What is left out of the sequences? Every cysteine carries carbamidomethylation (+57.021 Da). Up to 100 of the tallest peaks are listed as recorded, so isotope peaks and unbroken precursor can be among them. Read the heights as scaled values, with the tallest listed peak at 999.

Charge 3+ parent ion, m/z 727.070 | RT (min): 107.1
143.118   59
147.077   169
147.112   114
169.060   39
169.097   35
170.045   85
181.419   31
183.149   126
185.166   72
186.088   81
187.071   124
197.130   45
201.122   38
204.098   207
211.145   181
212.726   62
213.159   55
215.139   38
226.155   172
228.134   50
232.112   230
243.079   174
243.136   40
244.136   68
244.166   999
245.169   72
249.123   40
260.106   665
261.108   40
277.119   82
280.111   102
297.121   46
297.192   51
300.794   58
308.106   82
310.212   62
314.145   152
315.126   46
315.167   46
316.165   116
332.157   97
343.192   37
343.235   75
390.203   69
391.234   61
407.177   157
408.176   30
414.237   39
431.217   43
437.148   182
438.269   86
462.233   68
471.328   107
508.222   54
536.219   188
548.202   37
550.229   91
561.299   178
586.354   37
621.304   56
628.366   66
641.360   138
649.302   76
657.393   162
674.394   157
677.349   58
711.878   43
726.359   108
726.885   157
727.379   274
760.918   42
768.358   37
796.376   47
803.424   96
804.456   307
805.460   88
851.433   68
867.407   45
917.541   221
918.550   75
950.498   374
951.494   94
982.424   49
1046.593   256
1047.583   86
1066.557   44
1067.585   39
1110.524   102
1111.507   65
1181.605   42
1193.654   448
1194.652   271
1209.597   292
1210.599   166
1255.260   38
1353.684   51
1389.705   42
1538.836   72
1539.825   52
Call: KPAPDKTTIDLTASVPLVQGQ
Match confidence: 90%
Lower-ranked matches: n/a
Mods: none
Theoretical neutral mass: 2178.1896 Da
Neutral mass: 2178.188 Da
Peak annotations:
m/z 147.077: y1
m/z 204.098: y2
m/z 332.157: y3
m/z 641.360: y6
m/z 226.155: b2
m/z 297.192: b3
m/z 1067.585: b10
m/z 1538.836: b15
m/z 186.088: y2-H2O
m/z 187.071: y2-NH3
m/z 314.145: y3-H2O
m/z 315.126: y3-NH3
m/z 711.878: b14-NH3++
m/z 760.918: b15-H2O++
Apparently also in the isolation window: VCFELFADKVPK (2+), giving y1 147.112, y2 244.166, b2 260.106, y3 343.235, b3 407.177, y4 471.328, b4 536.219, y5 586.354, b5 649.302, y6 657.393, b6 796.376, b7 867.407, y8 917.541, y9 1046.593, b9 1110.524, y10 1193.654, b10 1209.597, y11 1353.684

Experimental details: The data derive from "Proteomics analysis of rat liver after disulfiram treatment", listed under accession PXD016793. The sample originates from Rattus norvegicus. Recorded for this sample: strain: Sprague-Dawley; material: liver; treatment: none (standard diet alone); dose: 0 mg/kg body weight; medium: standard diet; time: 12 weeks. The digesting enzyme was trypsin. MS instrument: Q Exactive | fragmentation: HCD.